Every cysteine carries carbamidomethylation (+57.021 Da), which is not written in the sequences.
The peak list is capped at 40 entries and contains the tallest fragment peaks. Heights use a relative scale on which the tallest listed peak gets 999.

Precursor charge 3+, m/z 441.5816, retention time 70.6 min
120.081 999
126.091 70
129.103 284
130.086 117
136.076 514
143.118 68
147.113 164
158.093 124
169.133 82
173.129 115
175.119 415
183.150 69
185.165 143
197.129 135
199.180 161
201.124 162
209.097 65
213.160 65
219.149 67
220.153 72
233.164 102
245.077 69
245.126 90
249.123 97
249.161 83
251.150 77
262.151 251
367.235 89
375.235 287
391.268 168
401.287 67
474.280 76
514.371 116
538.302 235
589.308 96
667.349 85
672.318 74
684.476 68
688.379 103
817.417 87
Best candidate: KLVSLDEYISR
Assignment confidence: 99%
Molecular formula: C59H99N15O19 | Calculated mass: 1321.7242 Da | Error: -0.9 ppm | Matched intensity: 34% | Cleavages seen: 5 of 10 | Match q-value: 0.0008 | Order taken from the database: K1-D6
Fragment matches:
| m/z | ion |
|---|---|
| 136.076 | immonium Y |
| 158.093 | y1-NH3 |
| 175.119 | y1 |
| 245.126 | y2-NH3 |
| 262.151 | y2 |
| 375.235 | y3 |
| 538.302 | y4 |
| 589.308 | y10-NH3(2+) |
| 667.349 | y5 |

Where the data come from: Experimental condition: organism: Clostridium kluyveri-dominated enrichment culture; material: cell pellet; medium: mineral medium. The protein sample was treated with trypsin for digestion. Fragment spectra were generated by HCD and measured on Q Exactive.